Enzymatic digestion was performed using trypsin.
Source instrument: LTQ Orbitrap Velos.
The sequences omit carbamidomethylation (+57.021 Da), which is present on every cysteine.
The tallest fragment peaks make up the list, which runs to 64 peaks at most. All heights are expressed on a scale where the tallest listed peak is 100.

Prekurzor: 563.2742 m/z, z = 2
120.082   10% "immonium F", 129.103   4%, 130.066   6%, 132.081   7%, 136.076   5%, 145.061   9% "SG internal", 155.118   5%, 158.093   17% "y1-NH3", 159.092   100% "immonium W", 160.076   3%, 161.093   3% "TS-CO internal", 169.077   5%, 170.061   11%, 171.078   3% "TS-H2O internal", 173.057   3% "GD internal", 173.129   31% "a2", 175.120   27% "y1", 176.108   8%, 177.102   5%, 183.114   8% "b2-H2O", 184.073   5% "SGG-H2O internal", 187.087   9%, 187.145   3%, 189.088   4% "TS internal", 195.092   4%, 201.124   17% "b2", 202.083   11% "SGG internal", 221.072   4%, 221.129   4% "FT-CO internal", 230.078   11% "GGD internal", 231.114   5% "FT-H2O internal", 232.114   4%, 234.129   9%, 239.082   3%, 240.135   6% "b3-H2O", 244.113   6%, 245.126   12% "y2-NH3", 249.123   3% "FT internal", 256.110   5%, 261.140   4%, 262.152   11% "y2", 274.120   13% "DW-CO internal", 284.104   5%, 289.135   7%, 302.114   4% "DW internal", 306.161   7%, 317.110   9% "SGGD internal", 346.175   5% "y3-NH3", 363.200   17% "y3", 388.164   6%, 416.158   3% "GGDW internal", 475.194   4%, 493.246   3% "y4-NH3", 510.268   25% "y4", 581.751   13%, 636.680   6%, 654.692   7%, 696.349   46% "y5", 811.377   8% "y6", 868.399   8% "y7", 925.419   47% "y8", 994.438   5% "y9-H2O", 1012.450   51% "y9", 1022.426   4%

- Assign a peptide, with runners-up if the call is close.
  LSGGDWFTSR
Conf.: 0.99
Alternatives: none close

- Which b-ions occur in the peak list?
  b2.